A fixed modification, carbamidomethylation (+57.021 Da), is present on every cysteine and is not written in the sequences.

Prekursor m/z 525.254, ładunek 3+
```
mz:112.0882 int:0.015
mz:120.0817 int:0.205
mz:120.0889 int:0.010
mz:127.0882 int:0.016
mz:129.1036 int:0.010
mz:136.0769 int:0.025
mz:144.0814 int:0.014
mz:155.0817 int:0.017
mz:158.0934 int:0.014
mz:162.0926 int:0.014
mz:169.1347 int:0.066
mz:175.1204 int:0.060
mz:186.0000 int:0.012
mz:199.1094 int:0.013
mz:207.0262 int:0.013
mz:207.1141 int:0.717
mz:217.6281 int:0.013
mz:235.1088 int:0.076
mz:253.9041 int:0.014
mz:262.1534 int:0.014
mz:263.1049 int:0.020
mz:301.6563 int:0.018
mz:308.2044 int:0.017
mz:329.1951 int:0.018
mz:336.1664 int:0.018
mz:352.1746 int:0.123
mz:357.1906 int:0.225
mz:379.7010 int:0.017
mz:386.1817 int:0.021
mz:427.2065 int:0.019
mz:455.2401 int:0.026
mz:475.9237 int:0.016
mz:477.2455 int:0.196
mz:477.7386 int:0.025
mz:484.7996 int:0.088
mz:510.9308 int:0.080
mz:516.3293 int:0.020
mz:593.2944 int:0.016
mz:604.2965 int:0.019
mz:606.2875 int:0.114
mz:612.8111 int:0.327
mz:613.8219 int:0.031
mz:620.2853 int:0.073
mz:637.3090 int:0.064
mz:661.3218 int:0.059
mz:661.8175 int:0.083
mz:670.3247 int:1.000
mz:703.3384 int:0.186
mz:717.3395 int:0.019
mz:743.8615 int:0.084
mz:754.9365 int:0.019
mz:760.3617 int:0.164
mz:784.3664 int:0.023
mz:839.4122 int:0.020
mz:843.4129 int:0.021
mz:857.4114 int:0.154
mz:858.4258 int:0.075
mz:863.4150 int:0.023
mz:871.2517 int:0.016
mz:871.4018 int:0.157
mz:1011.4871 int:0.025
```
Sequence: SFDGRGPPGPESQSR
Chance of being right: 0.99
Molecular formula: C65H100N22O24
Calculated mass: 1572.7281 Da
Backbone bonds with an ion: 12 of 14
Protein: Nuclear receptor coactivator 5 (NCOA5, Q9HCD5)
Taxon: Homo sapiens
Neutral mass: 1572.740 Da
Residues the ladder does not order: G4-R5, S12-Q13
Peak labels:
ion	m/z
Imm-R-17	112.0882
Imm-F	120.0817
int. GP-28	127.0882
int. GP	155.0817
y1-17	158.0934
y1	175.1204
a2	207.1141
b2	235.1088
y2	262.1534
int. FD	263.1049
y6^2	352.1746
int. DGRG	386.1817
b9-18^2	427.2065
y4	477.2455
y9^2	477.7386
y12-17^2	604.2965
y5	606.2875
y12^2	612.8111
b6	620.2853
y13-18^2	661.3218
y13-17^2	661.8175
y13^2	670.3247
y6	703.3384
b7	717.3395
y14^2	743.8615
y7	760.3617
y8-18	839.4122
a9	843.4129
y8	857.4114
b9	871.4018
y10	1011.4871

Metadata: Biological source: Homo sapiens. The peptide ions were fragmented by HCD.